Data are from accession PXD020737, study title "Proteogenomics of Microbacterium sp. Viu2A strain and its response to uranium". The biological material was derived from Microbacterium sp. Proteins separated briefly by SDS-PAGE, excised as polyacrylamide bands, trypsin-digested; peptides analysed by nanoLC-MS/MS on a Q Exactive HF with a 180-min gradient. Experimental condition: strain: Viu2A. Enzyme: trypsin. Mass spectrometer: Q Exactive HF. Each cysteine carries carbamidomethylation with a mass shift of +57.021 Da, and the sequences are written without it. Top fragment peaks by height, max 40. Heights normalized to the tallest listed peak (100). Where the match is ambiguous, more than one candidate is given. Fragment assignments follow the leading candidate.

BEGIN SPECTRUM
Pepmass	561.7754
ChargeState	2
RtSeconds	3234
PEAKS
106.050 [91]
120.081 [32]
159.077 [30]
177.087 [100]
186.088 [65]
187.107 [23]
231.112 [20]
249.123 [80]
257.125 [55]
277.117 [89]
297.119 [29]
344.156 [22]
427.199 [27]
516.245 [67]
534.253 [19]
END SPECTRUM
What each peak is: y1 +S (106.050), y2 +A (177.087), b2 +EF (277.117), b5 +VSA (534.253), y2-H2O (159.077), y5-H2O (344.156), b5-H2O (516.245), a2 (249.123), int QG (186.088), int VS (187.107), int GGAA (257.125), imm. F (120.081)
Suggested sequence: EFVSAVQGGAAS
Conf.: fairly confident, 90%
PTMs: none | Calculated mass: 1121.5353 Da | Precursor error: +0.8 ppm | Intensity explained: 90%